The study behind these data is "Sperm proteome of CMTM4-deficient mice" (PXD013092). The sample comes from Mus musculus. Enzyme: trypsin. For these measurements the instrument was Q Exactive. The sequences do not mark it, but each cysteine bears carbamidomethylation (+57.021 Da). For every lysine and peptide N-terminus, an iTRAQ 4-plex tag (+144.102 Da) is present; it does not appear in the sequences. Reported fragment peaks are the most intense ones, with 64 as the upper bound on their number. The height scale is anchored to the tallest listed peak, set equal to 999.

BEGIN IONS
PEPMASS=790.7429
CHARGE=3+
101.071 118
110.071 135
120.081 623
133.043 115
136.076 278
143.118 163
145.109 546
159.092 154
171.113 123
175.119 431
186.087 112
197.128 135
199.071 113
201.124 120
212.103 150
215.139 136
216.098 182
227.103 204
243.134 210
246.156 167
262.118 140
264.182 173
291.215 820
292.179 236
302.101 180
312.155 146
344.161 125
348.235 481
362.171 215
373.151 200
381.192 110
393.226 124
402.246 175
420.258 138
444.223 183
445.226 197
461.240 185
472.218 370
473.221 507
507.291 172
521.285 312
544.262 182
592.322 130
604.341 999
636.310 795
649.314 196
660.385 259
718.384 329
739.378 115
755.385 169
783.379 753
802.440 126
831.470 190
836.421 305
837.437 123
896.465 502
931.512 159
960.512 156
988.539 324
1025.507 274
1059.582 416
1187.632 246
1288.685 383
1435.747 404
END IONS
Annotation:
m/z 101.071: imm(Q)
m/z 120.081: imm(F)
m/z 145.109: whole tag
m/z 264.182: a1
m/z 291.215: y1
m/z 292.179: b1
m/z 393.226: b2
m/z 402.246: y2-H2O
m/z 420.258: y2
m/z 507.291: y3
m/z 521.285: b3
m/z 604.341: y4
m/z 636.310: b4
m/z 718.384: y5
m/z 755.385: a5
m/z 783.379: b5
m/z 831.470: y6
m/z 896.465: b6
m/z 960.512: y7
m/z 1025.507: b7
Hits:
1. FTQDFLESQGIELNPSEK [high]
PTMs: only the fixed ones; Molecular formula: C100[13C]6H164N24[15N]2O35; Theoretical neutral mass: 2369.1994 Da; Share of listed intensity explained: 45%; Protein: EF-hand domain-containing protein 1 (Efhc1, Q9D9T8); Position in protein: 189-206; Species: Mus musculus; Neutral mass: 2369.207 Da